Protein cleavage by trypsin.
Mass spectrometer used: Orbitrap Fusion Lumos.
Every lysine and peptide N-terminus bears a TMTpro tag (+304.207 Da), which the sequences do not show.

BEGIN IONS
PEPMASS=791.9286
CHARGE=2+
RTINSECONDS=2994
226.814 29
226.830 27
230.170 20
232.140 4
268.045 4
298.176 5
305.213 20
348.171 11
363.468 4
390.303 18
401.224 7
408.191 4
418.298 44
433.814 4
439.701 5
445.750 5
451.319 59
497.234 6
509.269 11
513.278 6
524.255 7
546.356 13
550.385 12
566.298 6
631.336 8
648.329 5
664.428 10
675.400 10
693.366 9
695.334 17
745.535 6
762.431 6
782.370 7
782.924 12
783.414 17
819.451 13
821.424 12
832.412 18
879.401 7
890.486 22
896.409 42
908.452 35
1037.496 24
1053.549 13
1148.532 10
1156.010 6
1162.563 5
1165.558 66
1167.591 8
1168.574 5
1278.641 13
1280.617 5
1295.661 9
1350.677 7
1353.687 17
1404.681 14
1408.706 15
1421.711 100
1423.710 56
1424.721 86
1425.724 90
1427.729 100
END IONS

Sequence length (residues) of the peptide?
Residue count: 11.

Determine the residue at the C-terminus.
That is arginine (R).

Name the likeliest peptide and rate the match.
IQESGAYNQLR
How sure: 99%

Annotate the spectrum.
y10 (1165.558), b1 (418.298), y8 (908.452), y9 (1037.496), b6 (890.486), cleaved tag (305.213), a1 (390.303), precursor-NH3 2+ (783.414), b2 (546.356), b7 (1053.549), b5 (819.451), y7 (821.424), precursor-H2O 2+ (782.924), y10-NH3 (1148.532), b3 (675.400), y5 (693.366), b9 (1295.661), b8 (1167.591), y4-NH3 (513.278), b4 (762.431)